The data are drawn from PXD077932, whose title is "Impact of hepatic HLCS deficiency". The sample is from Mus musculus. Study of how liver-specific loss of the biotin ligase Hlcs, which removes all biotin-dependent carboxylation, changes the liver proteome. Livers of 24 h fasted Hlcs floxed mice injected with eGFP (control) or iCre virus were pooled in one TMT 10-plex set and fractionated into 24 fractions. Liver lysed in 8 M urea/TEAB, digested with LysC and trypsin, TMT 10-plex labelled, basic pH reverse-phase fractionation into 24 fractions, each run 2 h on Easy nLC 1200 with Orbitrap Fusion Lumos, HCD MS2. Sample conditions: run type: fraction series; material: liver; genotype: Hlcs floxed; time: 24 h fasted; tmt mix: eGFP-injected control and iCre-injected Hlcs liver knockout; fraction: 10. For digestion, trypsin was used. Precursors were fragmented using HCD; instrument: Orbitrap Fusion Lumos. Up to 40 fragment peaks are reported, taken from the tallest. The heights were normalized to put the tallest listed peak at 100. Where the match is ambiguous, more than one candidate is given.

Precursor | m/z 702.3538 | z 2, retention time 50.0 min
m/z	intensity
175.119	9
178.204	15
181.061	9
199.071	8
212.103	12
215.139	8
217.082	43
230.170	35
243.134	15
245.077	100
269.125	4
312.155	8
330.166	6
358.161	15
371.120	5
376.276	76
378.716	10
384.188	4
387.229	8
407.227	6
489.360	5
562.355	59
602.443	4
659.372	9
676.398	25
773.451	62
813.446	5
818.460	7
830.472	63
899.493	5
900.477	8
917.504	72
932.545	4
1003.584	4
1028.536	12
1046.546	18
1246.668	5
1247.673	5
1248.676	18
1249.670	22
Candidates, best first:
1. DELESGPNWK[TMT6plex] (99%)
Elemental formula: C59[13C]4H95N14[15N]O21
Calculated mass: 1402.6931 Da
Cleavages seen: 8 of 9
Order not shown by the fragments: D1-E2
Ions assigned:
m/z 245.077: b2
m/z 376.276: y1
m/z 917.504: y6
m/z 830.472: y5
m/z 773.451: y4
m/z 562.355: y2
m/z 217.082: a2
m/z 230.170: tag ion
m/z 676.398: y3
m/z 1046.546: y7
m/z 243.134: int. EL
m/z 358.161: b3
m/z 212.103: int. PN
m/z 1028.536: y7-H2O
m/z 659.372: y3-NH3
m/z 215.139: int. EL-CO
m/z 900.477: y6-NH3
m/z 330.166: a3
m/z 407.227: y5-NH3(2+)
m/z 899.493: y6-H2O
m/z 813.446: y5-NH3
m/z 269.125: int. GPN